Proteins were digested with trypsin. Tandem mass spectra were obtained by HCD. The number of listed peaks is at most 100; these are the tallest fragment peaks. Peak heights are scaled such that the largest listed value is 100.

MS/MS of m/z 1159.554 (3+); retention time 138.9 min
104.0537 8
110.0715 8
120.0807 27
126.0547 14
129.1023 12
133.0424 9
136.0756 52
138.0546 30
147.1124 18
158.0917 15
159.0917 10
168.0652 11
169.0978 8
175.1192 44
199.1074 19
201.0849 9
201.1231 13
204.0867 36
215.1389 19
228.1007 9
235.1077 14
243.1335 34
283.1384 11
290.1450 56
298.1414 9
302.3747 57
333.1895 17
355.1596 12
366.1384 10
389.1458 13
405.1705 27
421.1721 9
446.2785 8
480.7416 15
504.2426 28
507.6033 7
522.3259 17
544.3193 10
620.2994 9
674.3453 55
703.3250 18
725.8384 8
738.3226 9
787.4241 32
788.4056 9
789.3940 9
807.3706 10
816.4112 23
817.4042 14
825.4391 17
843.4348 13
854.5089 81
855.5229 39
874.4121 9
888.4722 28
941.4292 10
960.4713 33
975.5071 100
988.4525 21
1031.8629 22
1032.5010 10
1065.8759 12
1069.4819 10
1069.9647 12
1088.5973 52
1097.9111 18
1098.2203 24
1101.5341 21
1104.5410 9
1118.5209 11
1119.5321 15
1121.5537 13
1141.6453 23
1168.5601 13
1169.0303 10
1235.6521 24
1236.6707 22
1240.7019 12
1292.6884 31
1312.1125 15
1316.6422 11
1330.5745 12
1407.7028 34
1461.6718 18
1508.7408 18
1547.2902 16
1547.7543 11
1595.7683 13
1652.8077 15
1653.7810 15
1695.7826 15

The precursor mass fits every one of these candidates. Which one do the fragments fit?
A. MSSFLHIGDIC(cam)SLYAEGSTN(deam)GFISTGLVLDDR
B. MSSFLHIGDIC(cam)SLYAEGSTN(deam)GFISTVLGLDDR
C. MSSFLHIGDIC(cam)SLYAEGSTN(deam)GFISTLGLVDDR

Choice C, MSSFLHIGDIC(cam)SLYAEGSTN(deam)GFISTLGLVDDR.

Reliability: very strong
Identified fragments: 175.1192: y1 | 290.1450: y2 | 405.1705: y3 | 504.2426: y4 | 674.3453: y6 | 787.4241: y7 | 888.4722: y8 | 975.5071: y9 | 1088.5973: y10 | 1235.6521: y11 | 1292.6884: y12 | 1407.7028: y13 | 1508.7408: y14 | 1595.7683: y15 | 1652.8077: y16 | 703.3250: b6 | 816.4112: b7 | 988.4525: b9 | 1101.5341: b10 | 1461.6718: b13 | 1695.7826: b15 | 941.4292: b17^2 | 158.0917: y1-NH3 | 789.3940: y15-H2O^2 | 1330.5745: b12-H2O | 788.4056: a7 | 201.0849: internal-AE | 201.1231: internal-SL | 215.1389: internal-TL | 235.1077: internal-SF | 389.1458: internal-DIC(cam) | 421.1721: internal-YAEG | 104.0537: immonium M | 110.0715: immonium H | 120.0807: immonium F | 133.0424: immonium C(cam) | 136.0756: immonium Y | 817.4042: b7 M+1 | 1236.6707: y11 M+1